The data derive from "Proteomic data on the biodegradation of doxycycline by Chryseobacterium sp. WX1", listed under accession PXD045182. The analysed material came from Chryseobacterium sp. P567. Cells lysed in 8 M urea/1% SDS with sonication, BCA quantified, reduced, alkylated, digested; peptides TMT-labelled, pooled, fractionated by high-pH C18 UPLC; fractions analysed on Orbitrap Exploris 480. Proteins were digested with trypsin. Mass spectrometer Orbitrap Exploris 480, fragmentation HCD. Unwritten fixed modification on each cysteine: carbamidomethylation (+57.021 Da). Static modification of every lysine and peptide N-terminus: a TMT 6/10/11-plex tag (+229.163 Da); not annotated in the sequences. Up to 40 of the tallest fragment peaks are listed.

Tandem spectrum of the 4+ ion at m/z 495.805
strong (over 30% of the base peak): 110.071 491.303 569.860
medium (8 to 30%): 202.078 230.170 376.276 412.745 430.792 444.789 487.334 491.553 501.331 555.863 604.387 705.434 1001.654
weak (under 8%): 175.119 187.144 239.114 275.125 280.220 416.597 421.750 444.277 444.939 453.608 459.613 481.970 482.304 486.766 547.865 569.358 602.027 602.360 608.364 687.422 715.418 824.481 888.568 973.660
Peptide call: KGPFIHHTLDK
Est. probability: 0.99
Monoisotopic mass: 1979.1925 Da
Share of listed intensity explained: 75%
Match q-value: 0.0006
From protein: Small ribosomal subunit protein uS19 (rpsS, A0A0N0IVC5)
Precursor neutral mass: 1979.191 Da
Order not fixed by the main ion series: K1-F4
Marked peaks: y(1) 376.28 | y(2) 491.30 | y(3) 604.39 | y(4) 705.43 | y(5)^2 421.75 | b(4) 888.57 | b(4)^2 444.79 | b(5) 1001.65 | b(5)^2 501.33 | b(6)^2 569.86 | b(8)^3 459.61 | y(4)-H2O 687.42 | y(5)-H2O 824.48 | y(5)-H2O^2 412.75 | a(5) 973.66 | parent-NH3^4 491.55 | internal HT 239.11 | internal HH 275.13 | immonium H 110.07 | tag ion 230.17